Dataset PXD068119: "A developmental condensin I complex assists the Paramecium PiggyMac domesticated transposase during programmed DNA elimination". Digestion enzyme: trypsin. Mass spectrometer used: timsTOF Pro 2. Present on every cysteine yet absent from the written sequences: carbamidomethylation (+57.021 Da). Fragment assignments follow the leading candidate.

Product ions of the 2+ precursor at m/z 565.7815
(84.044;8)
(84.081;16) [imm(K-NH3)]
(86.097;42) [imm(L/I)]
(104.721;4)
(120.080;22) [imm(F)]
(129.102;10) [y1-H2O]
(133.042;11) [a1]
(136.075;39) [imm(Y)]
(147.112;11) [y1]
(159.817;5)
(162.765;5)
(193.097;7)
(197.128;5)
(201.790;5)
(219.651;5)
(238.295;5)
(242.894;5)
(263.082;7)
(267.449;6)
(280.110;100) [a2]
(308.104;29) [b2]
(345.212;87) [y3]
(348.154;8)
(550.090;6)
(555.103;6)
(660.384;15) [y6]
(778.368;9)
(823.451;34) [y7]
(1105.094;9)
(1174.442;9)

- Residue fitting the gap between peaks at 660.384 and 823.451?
  Here the gap is 163.067, a match for tyrosine (Y) with its residue mass of 163.063.

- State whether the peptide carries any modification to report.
  No reportable modification.

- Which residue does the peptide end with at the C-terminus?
  Residue: lysine (K).

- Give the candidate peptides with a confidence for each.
  CFYTTLPTK, probability 0.95

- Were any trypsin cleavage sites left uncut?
  The peptide contains none.

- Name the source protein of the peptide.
  EGF-like domain-containing protein (GSPATT00008532001, A0CMN6), residues 442 to 450.

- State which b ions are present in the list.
  b2.